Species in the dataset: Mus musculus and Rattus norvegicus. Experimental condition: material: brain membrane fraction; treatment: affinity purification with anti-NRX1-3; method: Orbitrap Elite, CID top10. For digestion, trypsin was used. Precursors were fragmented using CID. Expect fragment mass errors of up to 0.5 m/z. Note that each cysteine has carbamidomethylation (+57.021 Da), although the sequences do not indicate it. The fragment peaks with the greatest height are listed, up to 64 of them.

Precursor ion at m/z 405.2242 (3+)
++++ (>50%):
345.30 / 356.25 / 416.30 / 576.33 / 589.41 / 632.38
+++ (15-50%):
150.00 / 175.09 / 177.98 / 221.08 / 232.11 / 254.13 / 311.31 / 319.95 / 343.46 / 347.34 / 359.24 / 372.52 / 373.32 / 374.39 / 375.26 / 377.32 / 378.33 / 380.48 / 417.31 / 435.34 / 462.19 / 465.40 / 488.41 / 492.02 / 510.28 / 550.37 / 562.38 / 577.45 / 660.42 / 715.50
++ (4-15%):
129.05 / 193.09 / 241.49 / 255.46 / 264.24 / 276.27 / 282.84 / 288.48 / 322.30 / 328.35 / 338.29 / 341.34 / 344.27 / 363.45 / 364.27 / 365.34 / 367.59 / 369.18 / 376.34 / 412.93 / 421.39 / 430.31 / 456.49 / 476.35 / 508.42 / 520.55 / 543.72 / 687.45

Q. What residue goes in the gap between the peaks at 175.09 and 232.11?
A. For a gap of 57.02, the match is glycine (G), with residue mass 57.02.

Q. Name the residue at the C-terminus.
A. It is arginine (R).

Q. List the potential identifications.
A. RKPGAQCALGR
Match confidence: 99%

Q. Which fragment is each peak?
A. 175.09 is y1 +R; 232.11 is y2 +G; 345.30 is y3 +L; 416.30 is y4 +A; 576.33 is y5 +C; 465.40 is y9^2+; 510.28 is b5; 319.95 is b6^2+ +Q; 435.34 is b8^2+ +CA; 492.02 is b9^2+ +L; 417.31 is y4 isotope; 577.45 is y5 isotope

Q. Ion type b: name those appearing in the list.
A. b5, b6, b8 and b9.

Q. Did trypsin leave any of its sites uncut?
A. 1, C-terminal to R1.

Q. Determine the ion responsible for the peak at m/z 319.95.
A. m/z: 319.95 | Ion: b6^2+ | Description: the first 6 residues (RKPGAQ), charge 2+